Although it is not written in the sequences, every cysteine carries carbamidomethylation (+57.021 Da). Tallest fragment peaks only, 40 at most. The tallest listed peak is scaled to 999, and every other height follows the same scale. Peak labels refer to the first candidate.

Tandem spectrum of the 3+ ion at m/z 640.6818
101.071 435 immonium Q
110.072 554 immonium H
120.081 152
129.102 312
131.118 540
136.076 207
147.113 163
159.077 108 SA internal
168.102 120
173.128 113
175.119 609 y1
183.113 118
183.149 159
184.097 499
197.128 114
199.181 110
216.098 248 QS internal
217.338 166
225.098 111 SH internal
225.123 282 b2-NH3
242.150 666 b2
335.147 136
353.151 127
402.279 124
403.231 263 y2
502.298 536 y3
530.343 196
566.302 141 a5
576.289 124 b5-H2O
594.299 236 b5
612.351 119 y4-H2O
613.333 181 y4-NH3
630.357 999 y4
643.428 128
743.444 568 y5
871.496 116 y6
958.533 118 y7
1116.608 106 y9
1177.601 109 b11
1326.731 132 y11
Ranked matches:
  LQQSHPLSASQIQVK[Succinyl]R: 0.99
PTMs: succinylation on K15
Chemical formula: C82H138N26O27
Theoretical neutral mass: 1919.0225 Da
Mass error: +0.6 ppm
Share of listed intensity explained: 66%
Cleavages seen: 10 of 15
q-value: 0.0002
Measured neutral mass: 1919.024 Da
Order not fixed by the main ion series: L1-Q2, Q3-H5, P6-L7, S8-A9

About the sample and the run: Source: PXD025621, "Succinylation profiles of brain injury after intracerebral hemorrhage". Sample species: Mus musculus. Brain tissue lysed in urea buffer with nicotinamide and trichostatin A, trypsin-digested, succinyllysine peptides enriched with antibody beads, C18 ZipTip desalting; EASY-nLC 1200 reverse-phase gradient, Q Exactive HF(-X) data-dependent HCD, label-free quantification. Sample conditions: strain: C57BL/6; material: brain tissue; treatment: sham (saline injection); time: 3 days after surgery; extract: succinyllysine-enriched peptides. Enzymatic digestion was performed using trypsin. Precursors were fragmented using HCD; instrument: Q Exactive HF.